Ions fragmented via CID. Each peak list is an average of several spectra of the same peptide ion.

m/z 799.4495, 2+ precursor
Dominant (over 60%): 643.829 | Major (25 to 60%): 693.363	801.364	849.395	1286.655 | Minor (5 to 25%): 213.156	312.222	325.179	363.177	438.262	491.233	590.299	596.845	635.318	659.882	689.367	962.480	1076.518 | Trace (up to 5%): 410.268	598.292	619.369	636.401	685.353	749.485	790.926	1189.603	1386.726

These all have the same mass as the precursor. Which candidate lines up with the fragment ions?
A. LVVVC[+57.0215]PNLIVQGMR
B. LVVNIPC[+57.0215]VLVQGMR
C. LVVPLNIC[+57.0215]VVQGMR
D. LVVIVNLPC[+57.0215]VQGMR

C, namely LVVPLNIC[+57.0215]VVQGMR. Matched b and y ion counts: 8 for A, 10 for B, 15 for C and 8 for D.

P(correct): 0.99
Assigned peaks: y3 = 363.177 | y4 = 491.233 | y5 = 590.299 | y6 = 689.367 | y7 = 849.395 | y8 = 962.480 | y9 = 1076.518 | y10 = 1189.603 | y11 = 1286.655 | y11++ = 643.829 | y12++ = 693.363 | b2 = 213.156 | b3 = 312.222 | b6 = 636.401 | b7 = 749.485 | y11-NH3++ = 635.318 | b6-NH3 = 619.369 | parent-NH3++ = 790.926 | internal PLN = 325.179 | internal PLNI = 438.262 | internal PLNIC[+57.0215] = 598.292